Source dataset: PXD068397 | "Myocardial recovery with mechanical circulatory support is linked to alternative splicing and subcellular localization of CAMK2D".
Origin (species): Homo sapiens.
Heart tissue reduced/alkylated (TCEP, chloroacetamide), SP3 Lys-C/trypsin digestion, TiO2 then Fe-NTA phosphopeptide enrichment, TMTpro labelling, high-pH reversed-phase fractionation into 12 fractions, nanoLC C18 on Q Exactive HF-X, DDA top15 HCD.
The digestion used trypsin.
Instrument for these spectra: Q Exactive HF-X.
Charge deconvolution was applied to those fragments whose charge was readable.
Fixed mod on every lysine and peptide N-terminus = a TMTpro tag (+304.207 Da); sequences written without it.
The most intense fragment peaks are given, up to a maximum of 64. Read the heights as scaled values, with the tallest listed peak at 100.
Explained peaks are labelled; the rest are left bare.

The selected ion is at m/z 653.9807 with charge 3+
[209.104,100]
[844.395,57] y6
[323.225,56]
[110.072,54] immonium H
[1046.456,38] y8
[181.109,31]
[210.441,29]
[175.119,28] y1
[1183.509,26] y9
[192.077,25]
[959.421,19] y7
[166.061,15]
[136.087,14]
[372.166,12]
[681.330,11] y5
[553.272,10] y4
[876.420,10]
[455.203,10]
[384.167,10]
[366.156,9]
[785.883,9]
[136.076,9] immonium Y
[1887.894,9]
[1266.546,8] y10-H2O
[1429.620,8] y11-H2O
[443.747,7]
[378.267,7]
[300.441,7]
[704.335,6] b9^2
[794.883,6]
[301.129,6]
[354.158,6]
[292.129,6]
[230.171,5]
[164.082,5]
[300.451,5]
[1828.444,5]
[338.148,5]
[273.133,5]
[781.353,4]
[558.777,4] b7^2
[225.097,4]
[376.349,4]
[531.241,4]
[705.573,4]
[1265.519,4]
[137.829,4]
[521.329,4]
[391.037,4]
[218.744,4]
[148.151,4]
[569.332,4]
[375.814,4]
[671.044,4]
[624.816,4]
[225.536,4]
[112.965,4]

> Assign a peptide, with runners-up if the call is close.
1. AHYTHSDYQYSQR - 0.99

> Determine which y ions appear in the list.
y1, y4, y5, y6, y7, y8 and y9.

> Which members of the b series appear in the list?
b7 and b9.